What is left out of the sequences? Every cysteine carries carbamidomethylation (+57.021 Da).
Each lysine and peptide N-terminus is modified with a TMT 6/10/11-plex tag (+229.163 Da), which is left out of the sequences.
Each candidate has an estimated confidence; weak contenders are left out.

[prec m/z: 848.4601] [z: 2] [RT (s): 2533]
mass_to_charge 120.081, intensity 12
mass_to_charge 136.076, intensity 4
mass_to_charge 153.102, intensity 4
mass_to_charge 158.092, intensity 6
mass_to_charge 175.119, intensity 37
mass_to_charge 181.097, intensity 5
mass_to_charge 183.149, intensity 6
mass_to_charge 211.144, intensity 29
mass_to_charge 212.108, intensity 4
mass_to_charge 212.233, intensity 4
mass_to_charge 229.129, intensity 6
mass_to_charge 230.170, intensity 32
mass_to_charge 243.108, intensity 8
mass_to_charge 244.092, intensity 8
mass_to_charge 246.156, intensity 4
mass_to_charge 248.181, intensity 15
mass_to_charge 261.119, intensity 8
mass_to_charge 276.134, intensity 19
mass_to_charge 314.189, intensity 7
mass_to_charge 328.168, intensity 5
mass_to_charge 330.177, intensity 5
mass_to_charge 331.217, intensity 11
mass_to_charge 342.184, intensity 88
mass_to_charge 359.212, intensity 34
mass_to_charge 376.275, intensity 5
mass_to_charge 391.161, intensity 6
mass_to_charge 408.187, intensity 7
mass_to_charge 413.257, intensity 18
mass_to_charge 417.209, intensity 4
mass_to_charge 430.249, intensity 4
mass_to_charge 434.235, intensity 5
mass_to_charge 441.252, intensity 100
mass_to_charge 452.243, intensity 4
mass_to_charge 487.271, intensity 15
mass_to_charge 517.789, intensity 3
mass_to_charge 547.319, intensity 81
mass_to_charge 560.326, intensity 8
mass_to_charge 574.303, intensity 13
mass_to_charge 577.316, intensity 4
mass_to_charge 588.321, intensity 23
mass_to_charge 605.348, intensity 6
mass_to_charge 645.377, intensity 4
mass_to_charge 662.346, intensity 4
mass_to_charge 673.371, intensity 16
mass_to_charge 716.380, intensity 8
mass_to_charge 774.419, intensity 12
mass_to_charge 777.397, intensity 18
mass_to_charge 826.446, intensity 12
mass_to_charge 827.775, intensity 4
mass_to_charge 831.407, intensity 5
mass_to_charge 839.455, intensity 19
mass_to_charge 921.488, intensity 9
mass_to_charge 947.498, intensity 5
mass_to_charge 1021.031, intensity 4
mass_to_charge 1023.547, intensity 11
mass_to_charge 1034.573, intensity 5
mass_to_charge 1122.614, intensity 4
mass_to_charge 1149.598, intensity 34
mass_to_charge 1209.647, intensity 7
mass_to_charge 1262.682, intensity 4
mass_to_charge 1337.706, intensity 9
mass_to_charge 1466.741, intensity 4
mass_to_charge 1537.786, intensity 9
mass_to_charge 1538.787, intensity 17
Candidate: EQSVTFLDLSTAR
Confidence in the match: 0.99
Modified residues: only the fixed ones; Mass error: +0.9 ppm; Share of listed intensity explained: 45%; Source protein: Outer membrane protein assembly factor BamA (bamA, A0A6P1ZCM2); Location: 81-93; Observed mass: 1694.906 Da; Order not shown by the fragments: S10-T11
Peak identities:
120.081 → imm(F)
158.092 → y1-NH3
175.119 → y1
229.129 → y2-NH3
230.170 → intact tag
246.156 → y2
330.177 → y3-NH3
331.217 → a1
359.212 → b1
417.209 → y4-NH3
434.235 → y4
487.271 → b2
547.319 → y5
574.303 → b3
645.377 → a4
662.346 → y6
673.371 → b4
774.419 → b5
839.455 → p-H2O 2+
921.488 → b6
1023.547 → y9
1034.573 → b7
1122.614 → y10
1149.598 → b8
1209.647 → y11
1262.682 → b9
1337.706 → y12

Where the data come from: Taxon: Oceanidesulfovibrio marinus. Cells lysed by sonication in 8 M urea; reduced, alkylated, trypsin digested; TMT labelled, pooled; high-pH reverse-phase fractionation; nanoLC-MS/MS on Q Exactive Plus, NSI positive mode, data-dependent acquisition. Enzyme: trypsin. The instrument was Q Exactive Plus, and the fragmentation method was HCD.